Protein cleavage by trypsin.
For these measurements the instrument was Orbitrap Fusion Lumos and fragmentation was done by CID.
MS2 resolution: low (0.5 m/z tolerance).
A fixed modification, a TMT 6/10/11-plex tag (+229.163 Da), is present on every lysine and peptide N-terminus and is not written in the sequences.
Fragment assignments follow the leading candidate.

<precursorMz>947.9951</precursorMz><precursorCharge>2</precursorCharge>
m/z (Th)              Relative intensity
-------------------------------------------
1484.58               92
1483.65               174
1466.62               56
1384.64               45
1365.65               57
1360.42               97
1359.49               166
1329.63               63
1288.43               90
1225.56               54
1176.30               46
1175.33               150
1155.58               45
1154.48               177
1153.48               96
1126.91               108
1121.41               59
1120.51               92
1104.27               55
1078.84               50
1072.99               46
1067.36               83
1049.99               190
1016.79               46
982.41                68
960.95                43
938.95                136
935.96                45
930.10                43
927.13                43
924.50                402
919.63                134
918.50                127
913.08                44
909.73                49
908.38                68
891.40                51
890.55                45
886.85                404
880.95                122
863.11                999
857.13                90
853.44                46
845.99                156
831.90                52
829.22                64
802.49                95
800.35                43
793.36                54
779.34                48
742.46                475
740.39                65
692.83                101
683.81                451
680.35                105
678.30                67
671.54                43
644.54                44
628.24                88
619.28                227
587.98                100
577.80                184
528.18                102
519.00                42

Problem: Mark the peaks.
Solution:
y6: 742.46
b3: 528.18
b5: 740.39
b6: 853.44
b7: 982.41
b9: 1153.48
b11: 1365.65
b12: 1466.62
b13 2+: 802.49
b14 2+: 845.99
parent-H2O 2+: 938.95

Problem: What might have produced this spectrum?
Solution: AINVLLEGNPDTHSW
Chance of being right: 0.98

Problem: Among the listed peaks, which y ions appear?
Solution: y6.

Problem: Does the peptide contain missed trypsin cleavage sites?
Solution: Zero missed sites.